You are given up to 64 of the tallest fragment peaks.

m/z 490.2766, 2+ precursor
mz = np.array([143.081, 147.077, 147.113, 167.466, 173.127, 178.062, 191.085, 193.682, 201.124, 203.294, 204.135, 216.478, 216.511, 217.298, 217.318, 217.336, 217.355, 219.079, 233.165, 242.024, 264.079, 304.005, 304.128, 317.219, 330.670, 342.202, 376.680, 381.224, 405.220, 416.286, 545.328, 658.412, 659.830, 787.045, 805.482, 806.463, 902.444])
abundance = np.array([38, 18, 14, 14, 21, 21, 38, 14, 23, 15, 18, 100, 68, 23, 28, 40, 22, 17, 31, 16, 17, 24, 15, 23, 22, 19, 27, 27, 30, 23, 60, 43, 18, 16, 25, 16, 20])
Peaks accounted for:
147.077 a2
147.113 y1
204.135 y2
304.128 b3-H2O
317.219 y3
342.202 internal-IEV
416.286 y4
545.328 y5
658.412 y6
805.482 y7
Proposed peptides:
1. SSFIEVIGK - 0.99
Modifications: none
Chemical formula: C45H74N10O14
Monoisotopic mass: 978.5386 Da
Precursor mass error: +0.1 ppm
Matched intensity: 26%
Bonds covered: 7 of 8
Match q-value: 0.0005
Protein match: Methylmalonic aciduria type A protein, mitochondrial isoform X1 (mmaa, A0ACD6B6Q8)
Protein's organism: Danio rerio
Observed mass: 978.539 Da
Order taken from the database: none

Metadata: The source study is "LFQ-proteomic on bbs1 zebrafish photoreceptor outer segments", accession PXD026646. The specimen is from Danio rerio. Sample conditions: material: photoreceptor outer segments (retina); genotype: bbs1 knockout; time: adult, 5 months; extract: sucrose gradient enriched outer segments. Digestion was done with trypsin. Fragmentation by HCD; spectra measured on Q Exactive HF.